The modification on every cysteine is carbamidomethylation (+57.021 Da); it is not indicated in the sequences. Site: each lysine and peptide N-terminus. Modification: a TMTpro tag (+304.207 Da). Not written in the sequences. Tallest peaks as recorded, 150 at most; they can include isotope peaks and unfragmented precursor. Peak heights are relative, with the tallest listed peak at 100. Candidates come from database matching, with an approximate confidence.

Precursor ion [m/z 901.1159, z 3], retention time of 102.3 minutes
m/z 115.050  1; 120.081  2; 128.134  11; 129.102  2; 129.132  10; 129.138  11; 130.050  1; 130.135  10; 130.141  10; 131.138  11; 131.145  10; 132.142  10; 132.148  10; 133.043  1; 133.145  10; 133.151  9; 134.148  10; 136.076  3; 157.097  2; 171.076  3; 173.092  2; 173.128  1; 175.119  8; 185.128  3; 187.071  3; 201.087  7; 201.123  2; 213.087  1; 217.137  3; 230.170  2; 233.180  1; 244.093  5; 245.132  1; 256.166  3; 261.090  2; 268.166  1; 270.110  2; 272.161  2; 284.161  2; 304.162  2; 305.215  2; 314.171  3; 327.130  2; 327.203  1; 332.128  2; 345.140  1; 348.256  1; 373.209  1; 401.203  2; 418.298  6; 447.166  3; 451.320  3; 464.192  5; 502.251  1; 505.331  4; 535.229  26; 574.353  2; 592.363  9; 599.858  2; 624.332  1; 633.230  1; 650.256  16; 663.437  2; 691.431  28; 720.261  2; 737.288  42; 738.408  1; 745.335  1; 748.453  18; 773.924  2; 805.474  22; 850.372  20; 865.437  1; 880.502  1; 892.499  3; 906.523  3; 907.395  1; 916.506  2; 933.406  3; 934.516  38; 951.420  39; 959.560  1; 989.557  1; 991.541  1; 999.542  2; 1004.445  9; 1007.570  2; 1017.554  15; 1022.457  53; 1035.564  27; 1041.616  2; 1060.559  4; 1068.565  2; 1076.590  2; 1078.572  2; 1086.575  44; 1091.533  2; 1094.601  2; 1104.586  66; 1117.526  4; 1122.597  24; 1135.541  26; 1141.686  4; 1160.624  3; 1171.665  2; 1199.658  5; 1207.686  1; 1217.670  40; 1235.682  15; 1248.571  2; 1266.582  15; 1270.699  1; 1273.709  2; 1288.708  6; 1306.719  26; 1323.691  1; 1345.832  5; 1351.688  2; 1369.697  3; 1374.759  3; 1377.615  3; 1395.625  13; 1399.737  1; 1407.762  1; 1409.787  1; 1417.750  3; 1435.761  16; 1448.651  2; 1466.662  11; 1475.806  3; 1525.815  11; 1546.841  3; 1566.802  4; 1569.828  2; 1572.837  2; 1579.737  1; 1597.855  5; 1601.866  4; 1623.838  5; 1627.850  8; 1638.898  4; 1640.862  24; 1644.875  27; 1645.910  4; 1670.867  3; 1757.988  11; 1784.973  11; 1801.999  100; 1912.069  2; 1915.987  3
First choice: LSSVGGETSLAEMIATLSDACER (prob. 0.99)
Mods: only the fixed ones
Molecular formula: C105[13C]7H190N28[15N]2O42S2
Bond coverage: 22 of 22
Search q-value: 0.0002
Species: Rattus norvegicus
Neutral mass: 2700.326 Da
Order taken from the database: none
Interpreted peaks: 115.050 (GG internal), 128.134 (reporter), 129.102 (VG-CO internal), 129.132 (reporter), 129.138 (reporter), 130.135 (reporter), 130.141 (reporter), 131.138 (reporter), 131.145 (reporter), 132.142 (reporter), 132.148 (reporter), 133.043 (Imm-C(cam)), 133.145 (reporter), 133.151 (reporter), 134.148 (reporter), 157.097 (VG internal), 173.092 (AT internal), 173.128 (SL-CO internal), 175.119 (y1), 185.128 (LA internal), 187.071 (GE internal), 201.087 (AE internal), 201.123 (SL internal), 217.137 (MI-CO internal), 244.093 (GGE internal), 245.132 (MI internal), 261.090 (EM internal), 272.161 (SLA internal), 304.162 (y2), 305.215 (tag ion), 314.171 (LAE internal), 332.128 (AEM internal), 345.140 (GGET internal), 373.209 (TSLA internal), 401.203 (SLAE internal), 418.298 (b1), 447.166 (y3-NH3), 464.192 (y3), 505.331 (b2), 535.229 (y4), 574.353 (b3-H2O), 592.363 (b3), 633.230 (y5-NH3), 650.256 (y5), 663.437 (a4), 691.431 (b4), 720.261 (y6-NH3), 737.288 (y6), 748.453 (b5), 805.474 (b6), 850.372 (y7), 906.523 (a7), 916.506 (b7-H2O), 933.406 (y8-H2O), 934.516 (b7), 951.420 (y8), 1004.445 (y9-H2O), 1007.570 (a8), 1017.554 (b8-H2O), 1022.457 (y9), 1035.564 (b8), 1094.601 (a9), 1104.586 (b9-H2O), 1117.526 (y10-H2O), 1122.597 (b9), 1135.541 (y10), 1207.686 (a10), 1217.670 (b10-H2O), 1235.682 (b10), 1248.571 (y11-H2O), 1266.582 (y11), 1288.708 (b11-H2O), 1306.719 (b11), 1377.615 (y12-H2O), 1395.625 (y12), 1407.762 (a12), 1417.750 (b12-H2O), 1435.761 (b12), 1448.651 (y13-H2O), 1466.662 (y13), 1566.802 (b13), 1579.737 (y14)

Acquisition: Species of origin: Rattus norvegicus. Conditions of this sample: material: hippocampus; time: aged (70 weeks old at start); tmt mix: ethanol gavage and water gavage rats; fraction: 4. The peptides come from proteins digested with trypsin. The mass spectrometer used for acquisition was Q Exactive HF.